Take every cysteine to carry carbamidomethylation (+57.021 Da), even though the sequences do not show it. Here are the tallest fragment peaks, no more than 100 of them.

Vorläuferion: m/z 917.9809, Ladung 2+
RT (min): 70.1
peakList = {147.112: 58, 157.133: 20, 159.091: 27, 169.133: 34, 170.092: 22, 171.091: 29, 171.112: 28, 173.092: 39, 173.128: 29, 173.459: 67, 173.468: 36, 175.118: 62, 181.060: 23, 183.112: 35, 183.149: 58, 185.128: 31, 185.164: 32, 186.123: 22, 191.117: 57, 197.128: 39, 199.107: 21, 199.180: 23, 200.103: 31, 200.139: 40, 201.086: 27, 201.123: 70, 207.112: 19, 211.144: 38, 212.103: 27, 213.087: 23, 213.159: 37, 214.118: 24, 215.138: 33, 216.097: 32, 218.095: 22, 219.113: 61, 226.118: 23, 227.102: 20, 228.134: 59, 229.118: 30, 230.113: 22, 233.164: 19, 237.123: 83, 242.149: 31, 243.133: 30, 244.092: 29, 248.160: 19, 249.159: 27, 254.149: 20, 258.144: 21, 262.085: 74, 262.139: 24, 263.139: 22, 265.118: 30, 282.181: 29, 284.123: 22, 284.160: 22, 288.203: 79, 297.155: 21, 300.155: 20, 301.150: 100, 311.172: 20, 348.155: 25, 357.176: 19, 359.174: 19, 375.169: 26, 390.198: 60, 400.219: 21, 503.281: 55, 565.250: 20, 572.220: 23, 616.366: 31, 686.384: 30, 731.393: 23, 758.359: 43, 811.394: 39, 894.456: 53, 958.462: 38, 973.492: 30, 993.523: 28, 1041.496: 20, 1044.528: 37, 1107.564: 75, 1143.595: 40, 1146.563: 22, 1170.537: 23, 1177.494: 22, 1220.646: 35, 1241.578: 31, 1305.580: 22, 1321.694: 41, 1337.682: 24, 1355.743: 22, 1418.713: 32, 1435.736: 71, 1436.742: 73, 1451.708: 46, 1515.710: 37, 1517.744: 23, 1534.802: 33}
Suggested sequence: TAQVNTLNVYDILGADK
Chance of being right: 99%
Elemental formula: C80H131N21O28; Monoisotopic mass: 1833.9472 Da; Backbone bonds with an ion: 14 of 16; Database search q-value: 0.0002
Ions assigned:
147.112,y1
262.139,y2
390.198,y4
503.281,y5
616.366,y6
731.393,y7
894.456,y8
993.523,y9
1107.564,y10
1220.646,y11
1321.694,y12
1435.736,y13
1534.802,y14
173.092,b2
301.150,b3
400.219,b4
1418.713,y13-NH3
284.123,b3-NH3
242.149,LGA internal
244.092,GAD internal
357.176,LGAD internal
1436.742,y13 M+1

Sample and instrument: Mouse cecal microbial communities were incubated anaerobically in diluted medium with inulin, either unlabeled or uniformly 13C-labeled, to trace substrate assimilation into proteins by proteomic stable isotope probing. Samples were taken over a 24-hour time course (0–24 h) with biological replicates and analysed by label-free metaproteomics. Digestion was done with trypsin. Setup: Orbitrap Fusion, HCD.